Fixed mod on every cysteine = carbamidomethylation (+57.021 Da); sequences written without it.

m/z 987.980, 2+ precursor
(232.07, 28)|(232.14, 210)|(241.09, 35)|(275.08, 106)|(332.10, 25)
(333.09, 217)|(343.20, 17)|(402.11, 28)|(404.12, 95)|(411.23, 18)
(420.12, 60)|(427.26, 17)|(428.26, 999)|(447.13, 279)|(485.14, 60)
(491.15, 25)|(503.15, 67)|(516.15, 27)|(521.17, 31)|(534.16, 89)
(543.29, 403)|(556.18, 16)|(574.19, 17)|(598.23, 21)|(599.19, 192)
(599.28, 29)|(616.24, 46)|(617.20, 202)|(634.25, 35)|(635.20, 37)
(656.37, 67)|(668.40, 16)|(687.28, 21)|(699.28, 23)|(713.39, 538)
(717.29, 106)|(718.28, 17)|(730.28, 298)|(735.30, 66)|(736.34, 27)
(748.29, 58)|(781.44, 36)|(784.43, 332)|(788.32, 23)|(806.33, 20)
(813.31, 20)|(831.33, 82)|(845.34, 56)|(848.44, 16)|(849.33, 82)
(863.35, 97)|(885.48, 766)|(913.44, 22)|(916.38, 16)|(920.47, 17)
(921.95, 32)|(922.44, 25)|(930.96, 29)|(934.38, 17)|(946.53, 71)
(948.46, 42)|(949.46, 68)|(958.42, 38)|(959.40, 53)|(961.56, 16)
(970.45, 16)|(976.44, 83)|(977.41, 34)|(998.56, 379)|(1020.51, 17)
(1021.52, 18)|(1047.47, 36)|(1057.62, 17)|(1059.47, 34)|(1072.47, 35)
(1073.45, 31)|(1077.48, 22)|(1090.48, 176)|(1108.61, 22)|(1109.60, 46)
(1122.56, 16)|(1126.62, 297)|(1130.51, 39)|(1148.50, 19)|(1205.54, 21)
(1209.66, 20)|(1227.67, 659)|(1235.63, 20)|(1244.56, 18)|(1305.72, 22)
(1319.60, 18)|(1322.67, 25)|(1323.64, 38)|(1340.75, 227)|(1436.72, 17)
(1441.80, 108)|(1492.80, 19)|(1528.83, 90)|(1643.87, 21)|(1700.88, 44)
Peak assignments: 232.14: y2 | 428.26: y4 | 543.29: y5 | 656.37: y6 | 713.39: y7 | 784.43: y8 | 885.48: y9 | 998.56: y10 | 1126.62: y11 | 1227.67: y12 | 1340.75: y13 | 1441.80: y14 | 1528.83: y15 | 1700.88: y17 | 930.96: y18 2+ | 275.08: b2 | 332.10: b3 | 447.13: b4 | 534.16: b5 | 635.20: b6 | 748.29: b7 | 1090.48: b10 | 1319.60: b13 | 411.23: y4-NH3 | 1108.61: y11-H2O | 1109.60: y11-NH3 | 1209.66: y12-H2O | 921.95: y18-H2O 2+ | 922.44: y18-NH3 2+ | 516.15: b5-H2O | 617.20: b6-H2O | 730.28: b7-H2O | 831.33: b8-H2O | 1072.47: b10-H2O | 1073.45: b10-NH3 | 1244.56: b12-H2O | 333.09: int(CGD) | 343.20: int(LTQ) | 420.12: int(CGDS)
Best match: (carb)-ACGDSTLTQITAGLDPVGR
Probability correct: 0.99
PTMs: carbamylation on the N-terminus | Chemical formula: C80H135N25O31S | Protein: Guanine nucleotide-binding protein G(I)/G(S)/G(T) subunit beta-2 (GNB2, P62879) | Residues: 24-42 | Species: Homo sapiens | Precursor neutral mass: 1973.945 Da

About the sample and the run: The sample was taken from Homo sapiens. Conditions of this sample: strain: BT-474; material: cultured breast cancer cells; extract: full proteome, hydrophilic strong anion exchange fractionation; fraction: 7. The proteins had been digested by trypsin. Which fragmentation method? HCD.